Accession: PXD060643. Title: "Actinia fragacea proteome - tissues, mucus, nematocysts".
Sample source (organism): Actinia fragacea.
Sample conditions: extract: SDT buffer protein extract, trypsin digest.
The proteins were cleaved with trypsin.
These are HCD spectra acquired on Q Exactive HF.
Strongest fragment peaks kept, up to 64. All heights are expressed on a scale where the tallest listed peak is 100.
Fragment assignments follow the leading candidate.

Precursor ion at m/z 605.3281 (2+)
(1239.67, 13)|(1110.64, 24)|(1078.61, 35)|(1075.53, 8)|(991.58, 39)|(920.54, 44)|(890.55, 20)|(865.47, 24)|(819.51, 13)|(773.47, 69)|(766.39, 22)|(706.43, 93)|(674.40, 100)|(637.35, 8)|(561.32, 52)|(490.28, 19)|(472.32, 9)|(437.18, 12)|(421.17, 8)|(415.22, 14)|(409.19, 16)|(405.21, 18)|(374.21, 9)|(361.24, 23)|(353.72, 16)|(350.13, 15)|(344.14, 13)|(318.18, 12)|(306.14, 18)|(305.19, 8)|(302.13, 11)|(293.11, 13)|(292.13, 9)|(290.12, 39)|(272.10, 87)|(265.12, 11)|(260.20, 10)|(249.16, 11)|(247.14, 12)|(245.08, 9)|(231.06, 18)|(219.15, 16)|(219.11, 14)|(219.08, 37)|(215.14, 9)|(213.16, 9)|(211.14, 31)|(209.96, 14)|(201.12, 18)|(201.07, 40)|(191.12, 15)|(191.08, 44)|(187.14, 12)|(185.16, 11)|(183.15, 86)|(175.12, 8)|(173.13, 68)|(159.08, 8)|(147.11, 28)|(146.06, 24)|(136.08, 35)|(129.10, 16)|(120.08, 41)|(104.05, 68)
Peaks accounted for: 147.11 (y1), 260.20 (y2), 361.24 (y3), 490.28 (y4), 561.32 (y5), 674.40 (y6), 773.47 (y7), 920.54 (y8), 991.58 (y9), 1078.61 (y10), 219.08 (b2), 290.12 (b3), 437.18 (b4), 129.10 (y1-H2O), 201.07 (b2-H2O), 272.10 (b3-H2O), 191.08 (a2), 409.19 (a4), 159.08 (internal-SA), 185.16 (internal-VI-CO), 187.14 (internal-TL-CO), 191.12 (internal-AF-CO), 213.16 (internal-VI), 215.14 (internal-TL), 219.11 (internal-AF), 219.15 (internal-FV-CO), 247.14 (internal-FV), 302.13 (internal-AET), 306.14 (internal-SAF), 318.18 (internal-AFV), 405.21 (internal-SAFV), 415.22 (internal-IAET), 104.05 (immonium M), 120.08 (immonium F)
First choice: MSAFVIAETLK
Reliability: 99%
Molecular formula: C55H92N12O16S
Calculated monoisotopic mass: 1208.6475 Da
Mass error: -4.8 ppm
Matched intensity: 60%
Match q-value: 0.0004
From protein: Reticulocalbin-2-like (LOC116288785, A0A6P8HFX3)
Measured neutral mass: 1208.642 Da